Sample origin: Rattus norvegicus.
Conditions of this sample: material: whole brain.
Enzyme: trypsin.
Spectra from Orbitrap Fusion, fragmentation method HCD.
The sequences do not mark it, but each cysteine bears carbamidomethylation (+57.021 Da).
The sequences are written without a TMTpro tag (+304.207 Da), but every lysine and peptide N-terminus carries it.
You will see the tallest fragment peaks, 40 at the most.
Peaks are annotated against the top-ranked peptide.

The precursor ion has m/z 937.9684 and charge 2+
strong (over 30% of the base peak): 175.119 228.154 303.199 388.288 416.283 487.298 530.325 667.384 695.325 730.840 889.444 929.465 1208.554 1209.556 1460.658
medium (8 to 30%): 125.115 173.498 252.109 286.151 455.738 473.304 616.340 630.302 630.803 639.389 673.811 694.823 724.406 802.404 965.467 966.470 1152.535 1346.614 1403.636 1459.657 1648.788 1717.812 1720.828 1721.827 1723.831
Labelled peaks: 175.119: y1, 1208.554: y12, 473.304: b2, 530.325: b3, 667.384: b4, 724.406: b5, 639.389: a4
Likeliest peptide: APGHGASVDDSPFGTR
Est. probability: 90%
Modifications: only the fixed ones
Elemental formula: C74[13C]7H124N22[15N]2O27
Theoretical neutral mass: 1873.9243 Da
Mass error: -1.1 ppm
Share of listed intensity explained: 17%
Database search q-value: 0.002
From protein: PPFIA binding protein 1 (Ppfibp1, A0A8I6ATF2)
Organism: Rattus norvegicus